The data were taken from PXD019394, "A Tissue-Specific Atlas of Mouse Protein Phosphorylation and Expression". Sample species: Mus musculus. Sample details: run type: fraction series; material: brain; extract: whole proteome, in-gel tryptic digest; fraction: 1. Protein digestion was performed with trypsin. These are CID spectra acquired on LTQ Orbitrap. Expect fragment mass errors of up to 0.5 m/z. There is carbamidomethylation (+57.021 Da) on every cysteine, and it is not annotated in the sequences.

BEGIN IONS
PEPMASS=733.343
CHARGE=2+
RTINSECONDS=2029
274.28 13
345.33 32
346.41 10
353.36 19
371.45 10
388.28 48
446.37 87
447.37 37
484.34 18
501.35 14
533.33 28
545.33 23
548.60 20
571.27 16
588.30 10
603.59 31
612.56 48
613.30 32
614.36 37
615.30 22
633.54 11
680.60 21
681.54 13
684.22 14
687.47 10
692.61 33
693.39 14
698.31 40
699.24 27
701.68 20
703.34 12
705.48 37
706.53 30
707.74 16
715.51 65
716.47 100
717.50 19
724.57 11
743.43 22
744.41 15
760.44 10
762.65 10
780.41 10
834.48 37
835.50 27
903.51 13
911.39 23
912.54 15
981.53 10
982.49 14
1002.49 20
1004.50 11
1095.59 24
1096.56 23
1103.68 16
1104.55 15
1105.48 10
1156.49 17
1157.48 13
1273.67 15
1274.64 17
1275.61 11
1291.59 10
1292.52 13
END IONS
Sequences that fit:
* ELQNM[+15.9949]ECVTAVR, probability 99%
Formula: C58H100N18O22S2 | Theoretical neutral mass: 1464.6701 Da | Backbone bonds with an ion: 10 of 11 | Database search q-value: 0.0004 | Source protein: HECT domain E3 ubiquitin protein ligase 4 (Hectd4, E9Q2E4) | Location: 4252-4263 | Measured neutral mass: 1464.671 Da
Peaks accounted for:
274.28,y2
345.33,y3
353.36,b3-H2O or y6++
446.37,y4
545.33,y5
548.60,y9++
612.56,y10++
614.36,b5-H2O
687.47,y6-H2O
705.48,y6
724.57,precursor-H2O++
743.43,b6-H2O
834.48,y7
903.51,b7-H2O
981.53,y8
1002.49,b8-H2O
1095.59,y9
1273.67,b11-H2O
1274.64,b11-NH3
1275.61,b11-NH3 isotope
1291.59,b11